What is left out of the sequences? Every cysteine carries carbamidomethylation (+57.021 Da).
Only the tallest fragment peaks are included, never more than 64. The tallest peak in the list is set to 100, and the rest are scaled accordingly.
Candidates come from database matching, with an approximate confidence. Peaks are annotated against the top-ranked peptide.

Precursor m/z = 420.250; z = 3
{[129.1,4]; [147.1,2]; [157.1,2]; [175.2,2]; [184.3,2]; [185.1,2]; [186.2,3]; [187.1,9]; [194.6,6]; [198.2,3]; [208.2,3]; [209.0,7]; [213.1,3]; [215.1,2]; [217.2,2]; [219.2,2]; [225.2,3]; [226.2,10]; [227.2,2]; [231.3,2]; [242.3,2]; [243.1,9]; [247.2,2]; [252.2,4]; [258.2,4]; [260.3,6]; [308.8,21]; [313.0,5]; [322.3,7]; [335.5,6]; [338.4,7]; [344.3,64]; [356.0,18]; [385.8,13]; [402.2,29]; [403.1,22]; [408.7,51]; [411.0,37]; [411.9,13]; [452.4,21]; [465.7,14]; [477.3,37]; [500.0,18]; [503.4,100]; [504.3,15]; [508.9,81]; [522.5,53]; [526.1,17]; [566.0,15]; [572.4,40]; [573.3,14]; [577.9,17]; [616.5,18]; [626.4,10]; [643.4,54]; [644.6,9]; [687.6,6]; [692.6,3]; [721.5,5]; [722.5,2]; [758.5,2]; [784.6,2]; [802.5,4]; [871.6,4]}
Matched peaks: 147.1: y1; 225.2: b2-H2O; 226.2: b2-NH3; 242.3: y2-H2O; 243.1: b2; 252.2: y4++; 260.3: y2; 308.8: y5++; 322.3: b6++; 344.3: y6++; 402.2: y7++; 452.4: y8++; 500.0: y9-H2O++; 503.4: y4; 504.3: y4 M+1; 508.9: y9++; 572.4: b5; 573.3: b5 M+1; 616.5: y5; 626.4: b6-NH3; 643.4: b6; 644.6: b6 M+1; 687.6: y6; 802.5: y7; 871.6: b8
Rank 1: NKITDAIDKLK (prob. 0.99)
Elemental formula: C55H99N15O18 | Cleavages seen: 9 of 10 | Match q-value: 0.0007 | Protein: UPF0337 protein SAV1625 (SAV1625, Q99TM4) | Measured neutral mass: 1257.728 Da

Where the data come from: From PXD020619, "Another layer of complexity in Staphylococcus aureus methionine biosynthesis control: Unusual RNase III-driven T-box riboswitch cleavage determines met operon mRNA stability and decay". Sample species: Staphylococcus aureus subsp. aureus str. Newman. Proteolysis: trypsin. Fragment tolerance: 0.5 m/z.